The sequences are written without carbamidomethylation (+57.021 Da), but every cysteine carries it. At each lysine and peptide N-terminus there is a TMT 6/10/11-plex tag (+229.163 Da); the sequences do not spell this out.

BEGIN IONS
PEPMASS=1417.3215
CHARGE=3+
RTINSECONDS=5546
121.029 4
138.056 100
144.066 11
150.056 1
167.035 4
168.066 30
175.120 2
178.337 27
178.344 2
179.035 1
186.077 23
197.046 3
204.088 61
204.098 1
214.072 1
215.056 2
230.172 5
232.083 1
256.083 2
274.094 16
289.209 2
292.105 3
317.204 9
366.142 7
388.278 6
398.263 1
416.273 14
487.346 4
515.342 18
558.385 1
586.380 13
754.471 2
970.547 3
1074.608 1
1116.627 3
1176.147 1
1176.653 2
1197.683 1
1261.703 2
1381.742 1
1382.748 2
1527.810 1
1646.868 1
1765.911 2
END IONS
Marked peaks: HexNAc fragment oxonium (138.06), HexNAc fragment oxonium (144.07), HexNAc-2H2O oxonium (168.07), y1 (175.12), HexNAc-H2O oxonium (186.08), HexNAc oxonium (204.09), tag ion (230.17), a1 (289.21), b1 (317.20), HexHexNAc oxonium (366.14), a2 (388.28), b2-H2O (398.26), b2 (416.27), a3 (487.35), b3 (515.34), a4 (558.39), b4 (586.38), b6 (754.47), b8 (970.55), Y0++ (1074.61), Y1++ (1176.15), Y1++ iso1 (1176.65), b11 (1197.68)
Candidate peptides: {"SVVAPATDGGLNLTSTFLR carrying about 2102 Da of N-glycan of unsettled composition": "90%"}
Neutral mass: 4248.943 Da

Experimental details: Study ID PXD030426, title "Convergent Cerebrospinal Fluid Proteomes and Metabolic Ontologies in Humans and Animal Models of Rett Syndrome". The study covers Homo sapiens and Rattus norvegicus. Protease for the digest: trypsin. Instrument: Orbitrap Fusion Lumos, HCD.